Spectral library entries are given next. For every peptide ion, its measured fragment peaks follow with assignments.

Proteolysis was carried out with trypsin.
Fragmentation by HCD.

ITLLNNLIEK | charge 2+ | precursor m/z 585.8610
	129.102: 37 [y1-H2O]
	130.086: 18 [y1-NH3]
	136.077: 40
	142.123: 24
	147.113: 31 [y1]
	155.082: 8
	157.134: 10
	159.092: 9
	171.077: 8
	175.090: 10
	175.120: 8
	179.973: 8
	183.114: 10
	185.166: 11
	187.144: 100 [a2]
	197.129: 59 [b2-H2O]
	199.181: 25 [internal LL-CO]
	200.140: 13 [internal LN-CO]
	201.125: 18
	203.085: 19
	210.025: 19
	212.042: 10
	212.104: 18
	215.140: 48 [b2]
	219.080: 14
	227.175: 12 [internal LL]
	228.134: 16 [internal LN]
	229.121: 8
	240.135: 8
	243.135: 10 [internal IE]
	247.075: 35
	258.146: 11 [y2-H2O]
	260.197: 9
	268.166: 26
	270.111: 15
	272.088: 20
	276.156: 11 [y2]
	283.144: 10
	285.042: 13
	286.126: 11
	310.214: 33 [b3-H2O]
	318.113: 43
	325.152: 11
	342.178: 27 [internal LNN]
	389.244: 15 [y3]
	401.150: 34
	407.209: 9
	455.262: 25 [internal LLNN]
	472.188: 22
	502.324: 10 [y4]
	515.095: 17
	568.342: 16
	616.366: 13 [y5]
	652.370: 9 [b6-NH3]
	669.394: 8 [b6]
	730.412: 57 [y6]
	731.406: 17
	736.332: 23
	807.413: 14
	843.496: 89 [y7]
	843.683: 12
	867.376: 10
	956.587: 76 [y8]
	1057.631: 65 [y9]
Probability: 99%